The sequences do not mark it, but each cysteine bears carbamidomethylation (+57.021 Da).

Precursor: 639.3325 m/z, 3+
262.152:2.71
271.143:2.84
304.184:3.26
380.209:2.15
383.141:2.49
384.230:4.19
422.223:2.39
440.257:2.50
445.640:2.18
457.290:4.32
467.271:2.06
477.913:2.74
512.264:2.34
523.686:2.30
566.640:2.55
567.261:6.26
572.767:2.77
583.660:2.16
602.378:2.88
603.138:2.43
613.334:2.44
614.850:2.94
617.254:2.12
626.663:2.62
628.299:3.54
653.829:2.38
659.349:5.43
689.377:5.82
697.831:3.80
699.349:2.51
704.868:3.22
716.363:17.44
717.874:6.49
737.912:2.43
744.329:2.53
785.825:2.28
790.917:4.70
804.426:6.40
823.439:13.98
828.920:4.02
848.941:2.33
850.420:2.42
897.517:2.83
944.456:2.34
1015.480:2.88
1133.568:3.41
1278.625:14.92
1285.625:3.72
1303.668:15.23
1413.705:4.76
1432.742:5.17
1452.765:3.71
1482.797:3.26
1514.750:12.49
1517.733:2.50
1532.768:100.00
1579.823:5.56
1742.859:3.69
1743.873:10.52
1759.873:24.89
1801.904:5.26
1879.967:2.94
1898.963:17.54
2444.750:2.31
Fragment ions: 804.426: y7+; 1133.568: y10+ +NTN; 1303.668: y12+ +GL; 716.363: y13++ +Q; 1532.768: y14+ +T; 823.439: y15++ +I; 1759.873: y16+ +N; 271.143: b3+ +GVN; 384.230: b4+ +I; 613.334: b6+ +TQ; 1285.625: y12-H2O+; 1413.705: y13-H2O+; 1514.750: y14-H2O+; 1742.859: y16-NH3+; 467.271: b5-H2O+
Best hit: GVNITQGLNTNDSADLKR [high]
Chemical formula: C78H134N26O30
Precursor error: -0.1 ppm
Explained intensity: 53%
Backbone bonds with an ion: 7 of 17
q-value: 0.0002

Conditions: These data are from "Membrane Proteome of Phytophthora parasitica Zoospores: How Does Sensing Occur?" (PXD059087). Material from Phytophthora nicotianae was analysed. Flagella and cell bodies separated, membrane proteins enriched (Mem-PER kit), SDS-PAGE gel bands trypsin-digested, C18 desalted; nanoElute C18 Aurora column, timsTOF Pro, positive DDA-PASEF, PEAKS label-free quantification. Conditions of this sample: material: zoospore flagella membrane fraction; time: zoospore stage; medium: V8 liquid medium, then 2% water agar for 7 days, zoospores released in water; extract: membrane-enriched (Mem-PER), SDS-PAGE gel band in-gel tryptic digest. The protease here was trypsin. Measurements were performed with timsTOF Pro as the instrument.